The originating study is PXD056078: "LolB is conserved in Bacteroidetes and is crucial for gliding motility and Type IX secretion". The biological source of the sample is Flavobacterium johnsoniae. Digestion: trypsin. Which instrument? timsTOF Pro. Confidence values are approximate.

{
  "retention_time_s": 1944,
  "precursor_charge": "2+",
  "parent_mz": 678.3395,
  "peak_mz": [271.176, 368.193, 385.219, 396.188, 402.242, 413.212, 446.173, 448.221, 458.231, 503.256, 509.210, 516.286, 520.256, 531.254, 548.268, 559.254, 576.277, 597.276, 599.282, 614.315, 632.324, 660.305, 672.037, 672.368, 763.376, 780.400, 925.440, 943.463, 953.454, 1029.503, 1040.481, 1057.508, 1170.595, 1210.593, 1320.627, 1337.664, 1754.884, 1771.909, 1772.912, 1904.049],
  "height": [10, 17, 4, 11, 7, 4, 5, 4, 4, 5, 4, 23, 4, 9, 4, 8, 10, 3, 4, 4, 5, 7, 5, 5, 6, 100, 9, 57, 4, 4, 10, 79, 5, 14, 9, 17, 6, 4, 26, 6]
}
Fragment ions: 402.242 [y3 +NLR], 516.286 [y4 +N], 780.400 [y6 +TY], 943.463 [y7 +Y], 1057.508 [y8 +N], 1170.595 [y9 +L], 614.315 [y10^2+ +G], 413.212 [b5], 576.277 [b6 +Y], 271.176 [y2-NH3], 385.219 [y3-NH3], 763.376 [y6-NH3], 925.440 [y7-H2O], 1040.481 [y8-NH3], 520.256 [y8-H2O^2+], 1210.593 [y10-NH3], 396.188 [b5-NH3], 559.254 [b6-NH3], 660.305 [b7-NH3], 448.221 [internal GLNY]
Peptide: GAGLNYTYNNLR (near certain, 99%)
Intensity explained: 72%
Bond coverage: 7 of 11
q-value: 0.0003
Observed mass: 1354.664 Da
Termini: one end was not made by the enzyme